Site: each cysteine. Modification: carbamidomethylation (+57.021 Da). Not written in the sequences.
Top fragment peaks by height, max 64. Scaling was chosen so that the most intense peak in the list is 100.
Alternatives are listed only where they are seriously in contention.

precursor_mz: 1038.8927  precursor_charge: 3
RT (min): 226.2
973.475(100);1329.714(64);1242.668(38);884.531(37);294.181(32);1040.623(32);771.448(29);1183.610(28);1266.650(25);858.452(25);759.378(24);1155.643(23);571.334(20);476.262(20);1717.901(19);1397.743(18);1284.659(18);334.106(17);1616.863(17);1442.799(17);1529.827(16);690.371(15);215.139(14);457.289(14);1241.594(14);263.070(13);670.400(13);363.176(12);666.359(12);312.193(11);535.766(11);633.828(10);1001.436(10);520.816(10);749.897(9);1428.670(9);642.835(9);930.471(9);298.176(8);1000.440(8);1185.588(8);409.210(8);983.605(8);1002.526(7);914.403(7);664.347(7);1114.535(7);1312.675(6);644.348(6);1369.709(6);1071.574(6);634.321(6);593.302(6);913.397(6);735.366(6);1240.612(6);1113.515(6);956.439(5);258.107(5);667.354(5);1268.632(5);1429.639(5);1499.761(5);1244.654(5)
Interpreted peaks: 215.139 (int. LT), 294.181 (int. PLT-18), 312.193 (int. PLT), 363.176 (b(2)), 457.289 (y(4)), 476.262 (b(3)), 520.816 (y(10)^2+), 535.766 (b(9)^2+), 571.334 (y(5)), 633.828 (b(11)-18^2+), 634.321 (b(11)-17^2+), 642.835 (b(11)^2+), 644.348 (b(5)), 670.400 (y(6)), 690.371 (b(12)-18^2+), 749.897 (b(13)^2+), 759.378 (b(6)), 771.448 (y(7)), 858.452 (b(7)), 884.531 (y(8)), 956.439 (b(8)-17), 973.475 (b(8)), 983.605 (y(9)), 1040.623 (y(10)), 1155.643 (y(11)), 1183.610 (b(10)), 1242.668 (y(12)), 1266.650 (b(11)-18), 1284.659 (b(11)), 1312.675 (y(13)-17), 1329.714 (y(13)), 1397.743 (b(12)), 1442.799 (y(14)), 1529.827 (y(15)), 1616.863 (y(16)), 1717.901 (y(17))
Candidate peptides: {"[Carbamyl]-YRIPADVDPLTITSSLSSDGVLTVNGPRK": 0.90}
Elemental formula: C135H224N38O46
Calculated monoisotopic mass: 3113.6357 Da
Precursor mass error: +6.6 ppm
Protein: Alpha-crystallin B chain (CRYAB, P02511)
Position in protein: 122-150
Organism: Homo sapiens
Precursor neutral mass: 3113.656 Da
Residues whose order the peaks leave open: Y1-R2, P4-A5, G26-K29

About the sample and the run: The sample was obtained from Homo sapiens. The sample was digested using trypsin. The data were collected using HCD fragmentation.